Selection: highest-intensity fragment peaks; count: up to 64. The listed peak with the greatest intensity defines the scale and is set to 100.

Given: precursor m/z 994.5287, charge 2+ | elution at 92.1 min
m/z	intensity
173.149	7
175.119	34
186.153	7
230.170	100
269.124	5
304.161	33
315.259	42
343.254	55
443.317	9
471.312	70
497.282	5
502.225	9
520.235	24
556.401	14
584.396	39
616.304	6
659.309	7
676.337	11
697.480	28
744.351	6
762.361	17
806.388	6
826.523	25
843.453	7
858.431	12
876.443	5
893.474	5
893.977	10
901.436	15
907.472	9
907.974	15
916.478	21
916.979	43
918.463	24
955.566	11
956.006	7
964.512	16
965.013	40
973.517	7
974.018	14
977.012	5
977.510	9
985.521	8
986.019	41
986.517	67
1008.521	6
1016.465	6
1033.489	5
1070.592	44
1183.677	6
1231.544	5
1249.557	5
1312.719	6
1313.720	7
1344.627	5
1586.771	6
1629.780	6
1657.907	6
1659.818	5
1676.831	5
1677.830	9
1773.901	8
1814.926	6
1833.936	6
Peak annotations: 175.119 y1+, 304.161 y2+, 520.235 y4+, 676.337 y5+, 918.463 y7+, 1033.489 y8+, 343.254 b1+, 471.312 b2+, 584.396 b3+, 697.480 b4+, 826.523 b5+, 955.566 b6+, 1070.592 b7+, 1183.677 b8+, 1312.719 b9+, 907.472 b13++, 502.225 y4-H2O+, 659.309 y5-NH3+, 901.436 y7-NH3+, 1016.465 y8-NH3+, 315.259 a1+, 443.317 a2+, 556.401 a3+, 985.521 prec-H2O++, 986.019 prec-NH3++, 230.170 intact tag, 907.974 b13++ M+1, 986.517 prec-NH3++ M+1, 1313.720 b9+ M+1
Top candidate: [TMT6plex]-IQLLEEDLERSEER
Confidence in the match: very strong, 99%
Elemental formula: C81[13C]4H143N22[15N]O31
Theoretical neutral mass: 1987.0425 Da
Precursor mass error: +0.2 ppm
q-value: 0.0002

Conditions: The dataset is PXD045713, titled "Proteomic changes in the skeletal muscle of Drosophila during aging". Taxon: Drosophila melanogaster. The proteins were cleaved with trypsin. Acquisition: HCD on Orbitrap Fusion.